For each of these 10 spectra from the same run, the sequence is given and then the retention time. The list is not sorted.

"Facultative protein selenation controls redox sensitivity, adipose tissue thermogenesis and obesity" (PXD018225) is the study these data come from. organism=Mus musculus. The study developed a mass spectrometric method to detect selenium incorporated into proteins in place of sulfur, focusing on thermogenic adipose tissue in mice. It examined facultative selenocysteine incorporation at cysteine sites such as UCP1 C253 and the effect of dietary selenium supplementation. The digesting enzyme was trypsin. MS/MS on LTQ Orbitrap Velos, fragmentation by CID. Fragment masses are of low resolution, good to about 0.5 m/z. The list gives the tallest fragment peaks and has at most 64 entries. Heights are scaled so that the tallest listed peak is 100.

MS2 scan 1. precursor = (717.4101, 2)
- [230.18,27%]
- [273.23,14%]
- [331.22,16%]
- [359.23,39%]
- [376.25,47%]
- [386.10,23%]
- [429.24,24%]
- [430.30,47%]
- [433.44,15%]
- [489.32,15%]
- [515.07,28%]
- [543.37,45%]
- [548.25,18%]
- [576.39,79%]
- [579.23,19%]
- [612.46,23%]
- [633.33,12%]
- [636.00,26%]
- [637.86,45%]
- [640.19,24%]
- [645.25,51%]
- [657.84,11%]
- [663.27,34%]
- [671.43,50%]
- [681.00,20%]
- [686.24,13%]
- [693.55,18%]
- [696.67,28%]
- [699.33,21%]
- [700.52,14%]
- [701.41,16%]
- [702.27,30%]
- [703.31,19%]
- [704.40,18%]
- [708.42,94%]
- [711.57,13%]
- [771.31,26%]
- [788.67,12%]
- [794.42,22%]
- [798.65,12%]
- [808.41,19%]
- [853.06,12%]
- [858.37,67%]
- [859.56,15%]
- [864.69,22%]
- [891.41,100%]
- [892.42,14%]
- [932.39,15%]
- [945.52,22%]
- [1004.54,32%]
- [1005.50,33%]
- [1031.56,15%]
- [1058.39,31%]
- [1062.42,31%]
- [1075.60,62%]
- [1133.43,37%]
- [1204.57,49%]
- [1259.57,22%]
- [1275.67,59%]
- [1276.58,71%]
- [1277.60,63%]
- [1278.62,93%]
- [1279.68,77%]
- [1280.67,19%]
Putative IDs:
#1 (+229.16)-EAIC(+125.05)SSLK(+229.16) (very high)
Marked peaks: 331.22 a_1, 359.23 b_1, 376.25 y_1, 430.30 b_2, 489.32 y_2, 543.37 b_3, 576.39 y_3, 663.27 y_4, 708.42 parent-H2O++, 771.31 b_4, 858.37 b_5, 859.56 b_5 M+1, 891.41 y_5, 892.42 y_5 M+1, 945.52 b_6, 1004.54 y_6, 1058.39 b_7, 1075.60 y_7
Eluted at 37.7 min

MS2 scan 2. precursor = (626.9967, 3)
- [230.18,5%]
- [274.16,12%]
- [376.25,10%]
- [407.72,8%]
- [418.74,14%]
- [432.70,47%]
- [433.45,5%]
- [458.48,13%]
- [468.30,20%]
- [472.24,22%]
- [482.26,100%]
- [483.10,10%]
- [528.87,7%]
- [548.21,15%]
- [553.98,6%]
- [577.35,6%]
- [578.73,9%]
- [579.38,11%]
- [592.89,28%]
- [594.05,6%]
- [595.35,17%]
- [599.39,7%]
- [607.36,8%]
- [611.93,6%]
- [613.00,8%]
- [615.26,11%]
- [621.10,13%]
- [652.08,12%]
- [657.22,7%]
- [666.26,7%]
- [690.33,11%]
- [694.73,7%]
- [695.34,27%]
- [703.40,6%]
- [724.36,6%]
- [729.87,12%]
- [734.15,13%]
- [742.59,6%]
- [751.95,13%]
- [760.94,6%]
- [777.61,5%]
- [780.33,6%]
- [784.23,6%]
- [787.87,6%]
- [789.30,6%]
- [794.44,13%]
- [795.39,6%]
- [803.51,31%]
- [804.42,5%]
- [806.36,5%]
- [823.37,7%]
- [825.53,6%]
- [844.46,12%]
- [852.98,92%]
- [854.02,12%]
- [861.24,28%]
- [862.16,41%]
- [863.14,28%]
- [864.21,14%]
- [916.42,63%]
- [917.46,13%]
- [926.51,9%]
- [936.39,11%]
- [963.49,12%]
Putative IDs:
#1 (+229.16)-IRWEELQFGNSDR (very high)
Marked peaks: 407.72 b_4++, 472.24 b_5++, 482.26 b_2-NH3, 483.10 b_2-NH3 M+1, 528.87 b_6++, 548.21 y_5, 592.89 b_7++, 621.10 parent-H2O+++, 695.34 y_6, 751.95 b_10++, 806.36 y_7-NH3, 823.37 y_7, 852.98 b_12++, 926.51 b_5-NH3, 936.39 y_8
Eluted at 48.3 min

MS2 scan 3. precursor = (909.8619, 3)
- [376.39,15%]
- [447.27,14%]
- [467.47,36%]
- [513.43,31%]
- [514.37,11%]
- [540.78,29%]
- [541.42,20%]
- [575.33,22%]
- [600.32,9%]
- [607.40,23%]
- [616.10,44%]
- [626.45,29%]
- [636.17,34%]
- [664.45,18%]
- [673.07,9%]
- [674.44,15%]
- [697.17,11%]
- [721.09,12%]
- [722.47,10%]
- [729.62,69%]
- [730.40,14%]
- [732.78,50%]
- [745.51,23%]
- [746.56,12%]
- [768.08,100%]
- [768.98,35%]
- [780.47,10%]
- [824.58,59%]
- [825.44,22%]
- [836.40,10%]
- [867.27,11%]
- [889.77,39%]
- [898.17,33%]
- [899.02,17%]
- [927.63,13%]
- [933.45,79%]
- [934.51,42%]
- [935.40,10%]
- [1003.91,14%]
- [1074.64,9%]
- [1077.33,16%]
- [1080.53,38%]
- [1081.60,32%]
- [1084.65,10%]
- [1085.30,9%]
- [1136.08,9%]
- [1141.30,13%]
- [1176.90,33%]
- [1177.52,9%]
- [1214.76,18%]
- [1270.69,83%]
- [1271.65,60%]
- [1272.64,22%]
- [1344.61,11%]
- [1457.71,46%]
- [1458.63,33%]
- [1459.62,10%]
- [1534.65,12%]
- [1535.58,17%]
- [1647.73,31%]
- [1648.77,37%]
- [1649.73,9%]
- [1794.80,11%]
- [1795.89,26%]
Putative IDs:
#1 (+229.16)-APYIASGNNLNIPVFSTLIHK(+229.16) (very high)
Marked peaks: 376.39 y_1, 513.43 y_2, 514.37 y_2 M+1, 616.10 b_10++, 626.45 y_3, 636.17 y_9++, 673.07 b_11++, 674.44 b_4, 722.47 y_4-NH3, 729.62 b_12++, 745.51 b_5, 746.56 b_5 M+1, 889.77 b_7, 927.63 y_6, 1074.64 y_7, 1176.90 b_20++, 1270.69 y_9, 1271.65 y_9 M+1, 1344.61 b_11, 1457.71 b_12, 1458.63 b_12 M+1
Eluted at 116.2 min

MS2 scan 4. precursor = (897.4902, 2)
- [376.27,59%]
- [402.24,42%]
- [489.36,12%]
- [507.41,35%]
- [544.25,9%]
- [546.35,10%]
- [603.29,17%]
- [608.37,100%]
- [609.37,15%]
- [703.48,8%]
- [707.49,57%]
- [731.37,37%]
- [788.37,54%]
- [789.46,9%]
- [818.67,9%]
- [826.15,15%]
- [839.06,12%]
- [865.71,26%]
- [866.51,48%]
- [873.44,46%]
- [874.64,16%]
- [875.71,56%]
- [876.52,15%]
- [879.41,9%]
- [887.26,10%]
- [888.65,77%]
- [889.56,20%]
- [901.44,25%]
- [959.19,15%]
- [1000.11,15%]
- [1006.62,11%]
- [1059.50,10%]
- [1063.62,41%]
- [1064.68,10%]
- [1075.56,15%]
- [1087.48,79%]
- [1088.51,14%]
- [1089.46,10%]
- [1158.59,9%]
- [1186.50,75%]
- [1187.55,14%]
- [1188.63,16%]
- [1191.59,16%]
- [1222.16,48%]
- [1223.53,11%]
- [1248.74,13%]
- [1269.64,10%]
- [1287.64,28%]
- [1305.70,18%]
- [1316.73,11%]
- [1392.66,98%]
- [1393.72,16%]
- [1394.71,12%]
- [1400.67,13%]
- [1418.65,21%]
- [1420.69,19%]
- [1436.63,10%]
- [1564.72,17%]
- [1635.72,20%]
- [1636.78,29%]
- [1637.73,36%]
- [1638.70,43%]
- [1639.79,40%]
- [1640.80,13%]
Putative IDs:
#1 (+229.16)-GDSGGQGLWVTMK(+229.16) (very high)
Marked peaks: 376.27 y_1, 402.24 b_2, 489.36 b_3 or y_2-H2O, 507.41 y_2, 546.35 b_4, 603.29 b_5, 608.37 y_3, 609.37 y_3 M+1, 707.49 y_4, 731.37 b_6, 788.37 b_7, 789.46 b_7 M+1, 888.65 parent-H2O++, 901.44 b_8, 1006.62 y_6, 1059.50 a_9, 1063.62 y_7, 1064.68 y_7 M+1, 1087.48 b_9, 1088.51 b_9 M+1, 1158.59 a_10, 1186.50 b_10, 1187.55 b_10 M+1, 1191.59 y_8, 1248.74 y_9, 1269.64 b_11-H2O, 1287.64 b_11, 1305.70 y_10, 1392.66 y_11, 1393.72 y_11 M+1, 1400.67 b_12-H2O, 1418.65 b_12
Eluted at 51.0 min

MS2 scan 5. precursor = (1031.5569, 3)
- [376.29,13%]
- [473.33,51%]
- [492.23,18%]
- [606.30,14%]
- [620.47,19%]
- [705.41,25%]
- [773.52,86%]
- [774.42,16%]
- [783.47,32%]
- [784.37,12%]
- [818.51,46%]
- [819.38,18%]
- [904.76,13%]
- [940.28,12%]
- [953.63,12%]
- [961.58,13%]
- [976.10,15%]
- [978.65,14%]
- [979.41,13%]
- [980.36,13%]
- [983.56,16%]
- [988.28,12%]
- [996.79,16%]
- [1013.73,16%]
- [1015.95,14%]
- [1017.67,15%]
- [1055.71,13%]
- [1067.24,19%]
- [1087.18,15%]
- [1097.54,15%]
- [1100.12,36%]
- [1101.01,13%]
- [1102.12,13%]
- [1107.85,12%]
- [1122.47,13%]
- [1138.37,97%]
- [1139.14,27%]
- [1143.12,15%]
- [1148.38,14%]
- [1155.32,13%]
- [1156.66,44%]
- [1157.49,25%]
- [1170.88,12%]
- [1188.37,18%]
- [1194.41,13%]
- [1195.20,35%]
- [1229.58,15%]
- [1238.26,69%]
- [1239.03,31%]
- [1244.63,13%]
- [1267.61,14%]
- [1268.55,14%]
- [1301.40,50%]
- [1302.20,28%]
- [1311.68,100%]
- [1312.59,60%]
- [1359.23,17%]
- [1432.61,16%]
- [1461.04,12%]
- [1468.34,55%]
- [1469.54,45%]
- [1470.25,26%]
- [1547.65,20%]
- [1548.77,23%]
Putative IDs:
#1 (+229.16)-FDNVLPVSLAFDK(+229.16)C(+125.05)TAC(+125.05)SPK(+229.16) (very high)
Marked peaks: 376.29 y_1, 473.33 y_2, 492.23 b_2, 606.30 b_3, 705.41 b_4, 773.52 y_8++, 818.51 b_5, 819.38 b_5 M+1, 904.76 y_10++, 940.28 y_11++, 996.79 y_12++, 1067.24 b_14++, 1138.37 y_15++, 1244.63 y_17++, 1267.61 b_17++, 1301.40 y_18++
Eluted at 133.7 min

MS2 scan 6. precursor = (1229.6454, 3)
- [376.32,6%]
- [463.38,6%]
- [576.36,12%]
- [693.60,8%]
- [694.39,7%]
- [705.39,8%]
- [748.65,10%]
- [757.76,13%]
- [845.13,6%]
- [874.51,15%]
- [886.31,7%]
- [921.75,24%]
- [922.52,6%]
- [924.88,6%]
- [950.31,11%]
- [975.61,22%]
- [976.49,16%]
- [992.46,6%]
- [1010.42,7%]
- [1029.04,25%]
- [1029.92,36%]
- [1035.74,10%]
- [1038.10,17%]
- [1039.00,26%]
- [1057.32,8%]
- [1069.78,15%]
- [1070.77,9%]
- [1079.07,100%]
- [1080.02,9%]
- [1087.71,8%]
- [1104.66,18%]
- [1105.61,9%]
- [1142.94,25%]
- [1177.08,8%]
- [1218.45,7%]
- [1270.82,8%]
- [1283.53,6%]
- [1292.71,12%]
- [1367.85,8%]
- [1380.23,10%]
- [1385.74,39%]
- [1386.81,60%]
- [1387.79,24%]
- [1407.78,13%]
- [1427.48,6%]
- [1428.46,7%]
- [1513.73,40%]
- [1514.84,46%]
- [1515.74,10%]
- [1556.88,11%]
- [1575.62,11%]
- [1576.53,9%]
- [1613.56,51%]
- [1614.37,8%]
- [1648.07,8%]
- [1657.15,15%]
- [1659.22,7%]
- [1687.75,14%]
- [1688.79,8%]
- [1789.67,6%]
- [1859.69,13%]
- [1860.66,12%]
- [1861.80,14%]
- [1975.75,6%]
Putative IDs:
#1 (+229.16)-YLMGNNSSEDSFLTANTVQPLAETGLQLSK(+229.16) (very high)
Marked peaks: 376.32 y_1, 463.38 y_2, 576.36 y_3, 693.60 y_11++, 757.76 y_12++, 874.51 y_6, 950.31 y_16++, 975.61 y_7, 976.49 y_7 M+1, 992.46 b_7-NH3, 1029.04 b_17-H2O++, 1038.10 b_17++, 1057.32 y_18++, 1104.66 y_8, 1105.61 y_8 M+1, 1270.82 y_10-H2O, 1367.85 y_11-H2O, 1385.74 y_11, 1427.48 b_11, 1513.73 y_12, 1514.84 y_12 M+1, 1648.07 y_29++, 1687.75 b_13, 1688.79 b_13 M+1, 1859.69 b_15, 1860.66 b_15 M+1
Eluted at 121.6 min

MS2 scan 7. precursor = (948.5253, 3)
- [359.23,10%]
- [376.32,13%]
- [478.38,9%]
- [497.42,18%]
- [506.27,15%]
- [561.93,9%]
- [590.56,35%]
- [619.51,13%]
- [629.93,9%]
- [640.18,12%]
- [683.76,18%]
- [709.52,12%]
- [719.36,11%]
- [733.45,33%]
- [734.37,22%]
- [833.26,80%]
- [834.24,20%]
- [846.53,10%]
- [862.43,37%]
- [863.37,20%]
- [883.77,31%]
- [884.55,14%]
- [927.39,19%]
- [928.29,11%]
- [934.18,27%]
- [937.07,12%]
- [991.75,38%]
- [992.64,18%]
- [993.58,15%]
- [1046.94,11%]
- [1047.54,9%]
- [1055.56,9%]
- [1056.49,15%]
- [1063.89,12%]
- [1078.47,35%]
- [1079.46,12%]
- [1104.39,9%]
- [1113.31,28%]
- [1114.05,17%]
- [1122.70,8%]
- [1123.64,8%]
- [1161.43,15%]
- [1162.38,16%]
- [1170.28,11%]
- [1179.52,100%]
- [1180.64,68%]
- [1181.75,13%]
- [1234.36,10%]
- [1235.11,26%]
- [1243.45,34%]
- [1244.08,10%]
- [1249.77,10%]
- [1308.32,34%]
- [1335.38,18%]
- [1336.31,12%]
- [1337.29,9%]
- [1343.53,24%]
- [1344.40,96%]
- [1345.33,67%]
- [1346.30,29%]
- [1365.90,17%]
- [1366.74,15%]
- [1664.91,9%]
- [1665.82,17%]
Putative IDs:
#1 (+229.16)-EFLNESETPMASVGEFLK(+229.16)K(+229.16) (very high)
Marked peaks: 359.23 b_1 or y_1-NH3, 376.32 y_1, 497.42 y_4++, 506.27 b_2, 561.93 y_5++, 590.56 y_6++, 629.93 b_9-H2O++, 719.36 y_9++, 733.45 y_2, 833.26 y_11++ or b_13++, 846.53 y_3, 862.43 b_5, 863.37 b_5 M+1, 883.77 y_12++, 991.75 y_14++, 1046.94 b_17-H2O++ or y_15-H2O++, 1056.49 y_15++ or b_17++, 1078.47 b_7, 1079.46 b_7 M+1, 1113.31 y_16++, 1122.70 y_5, 1179.52 b_8, 1180.64 b_8 M+1, 1243.45 y_18++, 1365.90 y_8, 1366.74 y_8 M+1, 1664.91 y_11
Eluted at 102.6 min

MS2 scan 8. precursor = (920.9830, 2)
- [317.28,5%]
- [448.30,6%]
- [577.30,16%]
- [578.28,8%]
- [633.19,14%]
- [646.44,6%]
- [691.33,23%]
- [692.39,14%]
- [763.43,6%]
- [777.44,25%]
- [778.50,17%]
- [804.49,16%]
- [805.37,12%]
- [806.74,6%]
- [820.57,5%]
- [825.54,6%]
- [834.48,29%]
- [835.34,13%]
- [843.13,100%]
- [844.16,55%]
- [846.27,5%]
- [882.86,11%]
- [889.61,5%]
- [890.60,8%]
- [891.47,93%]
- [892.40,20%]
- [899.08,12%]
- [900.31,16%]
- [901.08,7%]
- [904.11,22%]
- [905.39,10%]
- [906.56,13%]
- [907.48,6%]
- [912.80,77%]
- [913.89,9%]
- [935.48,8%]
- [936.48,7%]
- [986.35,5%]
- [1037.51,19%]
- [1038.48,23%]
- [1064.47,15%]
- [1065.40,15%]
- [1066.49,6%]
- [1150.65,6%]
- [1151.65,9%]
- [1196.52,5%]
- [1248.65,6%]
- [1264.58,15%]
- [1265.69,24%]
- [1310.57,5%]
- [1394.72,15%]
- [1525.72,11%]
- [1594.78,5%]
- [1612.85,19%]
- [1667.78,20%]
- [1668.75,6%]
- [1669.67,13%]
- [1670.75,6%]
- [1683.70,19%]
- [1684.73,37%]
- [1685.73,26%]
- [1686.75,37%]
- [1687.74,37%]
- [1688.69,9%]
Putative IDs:
#1 (+229.16)-SMENIMEMNK(+229.16)R (very high)
Marked peaks: 317.28 b_1, 448.30 b_2, 577.30 b_3, 578.28 b_3 M+1, 646.44 y_3, 691.33 b_4, 777.44 y_4, 804.49 b_5, 889.61 y_5-NH3, 906.56 y_5, 912.80 parent-NH3++, 935.48 b_6, 1037.51 y_6, 1064.47 b_7, 1150.65 y_7, 1264.58 y_8
Eluted at 32.2 min

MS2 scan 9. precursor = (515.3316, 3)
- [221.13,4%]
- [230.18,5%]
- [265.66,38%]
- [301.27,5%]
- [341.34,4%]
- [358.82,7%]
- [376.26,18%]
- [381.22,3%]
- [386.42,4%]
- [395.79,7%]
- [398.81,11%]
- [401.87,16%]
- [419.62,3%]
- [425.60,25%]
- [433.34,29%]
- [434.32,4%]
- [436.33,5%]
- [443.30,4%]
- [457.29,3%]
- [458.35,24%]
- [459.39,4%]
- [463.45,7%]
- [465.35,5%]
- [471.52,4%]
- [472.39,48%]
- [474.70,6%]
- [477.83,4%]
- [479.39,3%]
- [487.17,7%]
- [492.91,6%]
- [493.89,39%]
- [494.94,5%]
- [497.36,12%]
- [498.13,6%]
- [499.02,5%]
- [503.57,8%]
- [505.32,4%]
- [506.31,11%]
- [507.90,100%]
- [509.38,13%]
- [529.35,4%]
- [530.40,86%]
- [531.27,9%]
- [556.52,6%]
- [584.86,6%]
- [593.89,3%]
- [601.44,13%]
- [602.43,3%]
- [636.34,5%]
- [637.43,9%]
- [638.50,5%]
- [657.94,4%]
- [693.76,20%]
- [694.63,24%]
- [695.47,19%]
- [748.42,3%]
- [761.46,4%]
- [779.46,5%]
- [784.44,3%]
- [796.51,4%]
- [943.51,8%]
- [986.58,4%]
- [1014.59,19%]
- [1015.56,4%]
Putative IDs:
#1 (+229.16)-RLPLSFAPGK(+229.16) (very high)
Marked peaks: 265.66 y_3++, 376.26 y_1, 386.42 b_1, 398.81 b_5++, 433.34 y_2, 434.32 y_2 M+1, 472.39 b_6++, 507.90 b_7++, 509.38 parent-H2O+++, 530.40 y_3, 531.27 y_3 M+1, 556.52 b_8++, 584.86 b_9++, 601.44 y_4, 602.43 y_4 M+1, 748.42 y_5, 779.46 b_5-NH3, 796.51 b_5, 943.51 b_6, 1014.59 b_7, 1015.56 b_7 M+1
Eluted at 40.2 min

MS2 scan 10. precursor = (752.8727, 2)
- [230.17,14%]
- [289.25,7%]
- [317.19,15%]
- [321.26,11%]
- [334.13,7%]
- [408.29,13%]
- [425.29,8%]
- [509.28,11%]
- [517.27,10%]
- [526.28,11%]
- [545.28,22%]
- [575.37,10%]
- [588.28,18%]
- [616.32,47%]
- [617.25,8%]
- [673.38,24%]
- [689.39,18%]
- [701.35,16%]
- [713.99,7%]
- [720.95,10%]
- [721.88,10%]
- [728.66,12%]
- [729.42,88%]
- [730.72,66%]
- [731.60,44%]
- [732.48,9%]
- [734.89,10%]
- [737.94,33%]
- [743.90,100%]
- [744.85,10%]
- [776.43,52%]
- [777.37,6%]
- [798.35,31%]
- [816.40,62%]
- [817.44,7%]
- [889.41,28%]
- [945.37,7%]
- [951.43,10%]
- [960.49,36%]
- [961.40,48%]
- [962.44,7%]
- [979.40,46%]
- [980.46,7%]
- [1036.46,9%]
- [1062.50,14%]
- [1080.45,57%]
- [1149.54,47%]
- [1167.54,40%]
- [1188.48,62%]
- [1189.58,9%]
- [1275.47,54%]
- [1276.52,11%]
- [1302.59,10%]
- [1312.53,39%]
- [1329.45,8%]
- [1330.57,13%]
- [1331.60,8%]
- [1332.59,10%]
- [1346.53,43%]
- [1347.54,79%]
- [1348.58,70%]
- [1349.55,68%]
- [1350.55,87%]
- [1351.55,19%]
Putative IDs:
#1 (+229.16)-SC(+125.05)AISYTSYR (very high)
Marked peaks: 289.25 a_1, 317.19 b_1, 425.29 y_3, 509.28 y_4-NH3, 517.27 a_2, 526.28 y_4, 545.28 b_2, 588.28 a_3, 616.32 b_3, 617.25 b_3 M+1, 689.39 y_5, 701.35 a_4, 729.42 b_4, 743.90 parent-H2O++, 776.43 y_6, 777.37 y_6 M+1, 798.35 b_5-H2O, 816.40 b_5, 817.44 b_5 M+1, 889.41 y_7, 951.43 a_6, 960.49 y_8, 961.40 b_6-H2O, 979.40 b_6, 980.46 b_6 M+1, 1062.50 b_7-H2O, 1080.45 b_7, 1149.54 b_8-H2O, 1167.54 b_8, 1188.48 y_9, 1189.58 y_9 M+1, 1302.59 a_9, 1330.57 b_9, 1331.60 b_9 M+1
Eluted at 30.9 min